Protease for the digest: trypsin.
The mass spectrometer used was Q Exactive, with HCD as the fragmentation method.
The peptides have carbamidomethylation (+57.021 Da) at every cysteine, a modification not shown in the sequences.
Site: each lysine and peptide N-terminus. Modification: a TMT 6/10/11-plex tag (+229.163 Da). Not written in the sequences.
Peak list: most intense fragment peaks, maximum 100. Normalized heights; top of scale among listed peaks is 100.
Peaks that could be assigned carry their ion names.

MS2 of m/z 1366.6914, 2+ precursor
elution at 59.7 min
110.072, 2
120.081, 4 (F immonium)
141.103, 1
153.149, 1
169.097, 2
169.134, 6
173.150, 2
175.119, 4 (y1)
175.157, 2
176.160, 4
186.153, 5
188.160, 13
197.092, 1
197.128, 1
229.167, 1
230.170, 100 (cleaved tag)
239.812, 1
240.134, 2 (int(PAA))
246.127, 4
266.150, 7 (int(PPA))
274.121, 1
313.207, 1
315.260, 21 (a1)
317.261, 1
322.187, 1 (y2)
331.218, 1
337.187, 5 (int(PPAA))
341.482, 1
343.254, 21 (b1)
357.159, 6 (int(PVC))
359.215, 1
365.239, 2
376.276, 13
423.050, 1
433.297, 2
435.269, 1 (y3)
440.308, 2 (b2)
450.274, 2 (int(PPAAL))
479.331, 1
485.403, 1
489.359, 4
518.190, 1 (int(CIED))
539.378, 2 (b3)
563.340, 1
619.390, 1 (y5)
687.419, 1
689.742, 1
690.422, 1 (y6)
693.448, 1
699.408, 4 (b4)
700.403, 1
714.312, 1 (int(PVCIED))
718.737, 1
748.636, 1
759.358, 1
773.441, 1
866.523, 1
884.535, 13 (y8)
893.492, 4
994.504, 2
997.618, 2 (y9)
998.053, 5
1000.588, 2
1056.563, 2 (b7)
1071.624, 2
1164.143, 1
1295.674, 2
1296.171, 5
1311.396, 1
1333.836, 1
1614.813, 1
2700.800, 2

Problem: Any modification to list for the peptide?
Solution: Yes. Modification(s): oxidation on M11.

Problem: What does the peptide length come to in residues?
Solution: It has 21 residues.

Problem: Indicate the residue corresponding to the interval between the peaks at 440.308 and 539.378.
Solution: The gap comes to 99.070. The residue that fits is valine (V), residue mass 99.068.

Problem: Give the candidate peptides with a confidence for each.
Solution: IPVCIEDECNM[Oxidation]ELPPAALLFR
Chance of being right: 0.99

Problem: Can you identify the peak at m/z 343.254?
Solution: The ion b1 accounts for m/z 343.254: the first residue (I), charge 1+.

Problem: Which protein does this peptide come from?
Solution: Constitutive coactivator of PPAR-gamma-like protein 2 (Fam120c, Q8C3F2), residues 630 to 650.

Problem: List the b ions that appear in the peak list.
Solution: b1, b2, b3, b4 and b7.